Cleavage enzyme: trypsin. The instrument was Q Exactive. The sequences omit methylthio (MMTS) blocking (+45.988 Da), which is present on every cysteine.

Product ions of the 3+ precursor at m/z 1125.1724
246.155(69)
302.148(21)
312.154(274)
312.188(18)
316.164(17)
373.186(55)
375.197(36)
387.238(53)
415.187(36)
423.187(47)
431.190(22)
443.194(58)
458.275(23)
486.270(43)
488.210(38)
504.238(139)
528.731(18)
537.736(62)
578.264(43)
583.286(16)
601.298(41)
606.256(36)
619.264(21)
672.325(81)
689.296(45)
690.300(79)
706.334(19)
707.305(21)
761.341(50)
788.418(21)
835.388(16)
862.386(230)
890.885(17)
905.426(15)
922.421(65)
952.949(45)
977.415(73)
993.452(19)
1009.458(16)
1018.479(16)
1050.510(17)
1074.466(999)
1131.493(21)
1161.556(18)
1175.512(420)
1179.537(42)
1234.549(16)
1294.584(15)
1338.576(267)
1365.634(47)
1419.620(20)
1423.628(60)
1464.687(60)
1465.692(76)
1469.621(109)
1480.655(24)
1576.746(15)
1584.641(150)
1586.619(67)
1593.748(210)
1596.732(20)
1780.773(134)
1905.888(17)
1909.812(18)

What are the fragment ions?
246.155 y2+ +AR; 375.197 y3+ +E; 504.238 y4+ +E; 619.264 y5+ +D; 690.300 y6+ +A; 761.341 y7+ +A; 862.386 y8+ +T; 977.415 y9+ +D; 1074.466 y10+ +P; 537.736 y10++; 1175.512 y11+ +T; 1338.576 y12+ +Y; 1469.621 y13+ +M; 1584.641 y14+ +D; 1780.773 y16+ +PV; 890.885 y16++; 1909.812 y17+ +E; 486.270 b5+; 601.298 b6+ +D; 672.325 b7+ +A; 922.421 b9+ +SY; 1050.510 b10+ +K; 1365.634 b13+ +EGE; 1464.687 b14+ +V; 1593.748 b15+ +E; 952.949 b18++ +PVD; 1018.479 b19++ +M; 423.187 y8-NH3++; 528.731 y10-H2O++; 583.286 b6-H2O+; 1161.556 b11-H2O+; 1009.458 b19-H2O++; 458.275 a5+; 302.148 internal GPF; 312.154 internal PVD; 316.164 internal PFA; 373.186 internal GPFA; 431.190 internal PFAD; 443.194 internal PVDM; 606.256 internal PVDMY; 707.305 internal PVDMYT; 1465.692 b14+ isotope

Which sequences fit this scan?
IGPFADASYKEGEVEPVDMYTPDTAADEEAR (99%)

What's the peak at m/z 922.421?
The annotation at m/z 922.421 is b9+, which stands for the first 9 residues (IGPFADASY), charge 1+.

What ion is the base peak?
Ion: y10+. m/z: 1074.466. Corresponds to the last 10 residues (PDTAADEEAR), charge 1+.

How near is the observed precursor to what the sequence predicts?
That is an error of -0.8 ppm, since the calculated m/z is 1125.1733.

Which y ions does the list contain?
y2, y3, y4, y5, y6, y7, y8, y9, y10, y11, y12, y13, y14, y16 and y17.